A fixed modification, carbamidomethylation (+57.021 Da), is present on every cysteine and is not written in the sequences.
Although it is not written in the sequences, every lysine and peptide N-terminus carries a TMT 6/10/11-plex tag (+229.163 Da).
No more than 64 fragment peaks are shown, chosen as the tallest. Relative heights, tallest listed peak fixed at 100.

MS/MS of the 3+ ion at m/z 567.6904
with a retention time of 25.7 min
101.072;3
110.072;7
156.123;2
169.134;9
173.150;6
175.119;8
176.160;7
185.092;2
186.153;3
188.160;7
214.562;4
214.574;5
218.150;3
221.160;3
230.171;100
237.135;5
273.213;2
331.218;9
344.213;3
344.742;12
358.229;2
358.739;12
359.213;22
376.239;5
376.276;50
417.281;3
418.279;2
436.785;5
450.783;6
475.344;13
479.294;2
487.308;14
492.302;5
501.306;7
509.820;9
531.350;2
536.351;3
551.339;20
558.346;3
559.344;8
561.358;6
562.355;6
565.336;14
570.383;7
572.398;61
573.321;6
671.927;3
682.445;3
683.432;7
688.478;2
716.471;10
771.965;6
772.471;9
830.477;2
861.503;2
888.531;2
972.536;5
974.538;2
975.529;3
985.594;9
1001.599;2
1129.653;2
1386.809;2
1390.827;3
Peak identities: 376.28 [y1]; 475.34 [y2]; 572.40 [y3]; 888.53 [y6]; 985.59 [y7]; 671.93 [y8^2]; 359.21 [b1]; 716.47 [b2]; 358.74 [b2^2]; 450.78 [b4^2]; 1001.60 [b5]; 501.31 [b5^2]; 1129.65 [b6]; 565.34 [b6^2]; 682.45 [y4-H2O]; 683.43 [y4-NH3]; 492.30 [b5-H2O^2]; 331.22 [a1]; 688.48 [a2]; 185.09 [int PS]; 101.07 [imm. Q]; 230.17 [intact tag]
Leading candidate: EKPSTQPVK
Est. probability: 0.99
Alternatives: none close
Mods: only the fixed ones | Formula: C68[13C]12H136N15[15N]3O21 | Monoisotopic mass: 1700.0441 Da | Mass error: +3.1 ppm | Order not shown by the fragments: none

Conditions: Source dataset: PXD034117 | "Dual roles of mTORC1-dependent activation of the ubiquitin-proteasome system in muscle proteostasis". Species sampled: Mus musculus. Sample details: material: skeletal muscle. Peptides were generated by digestion with trypsin. Run on Q Exactive HF.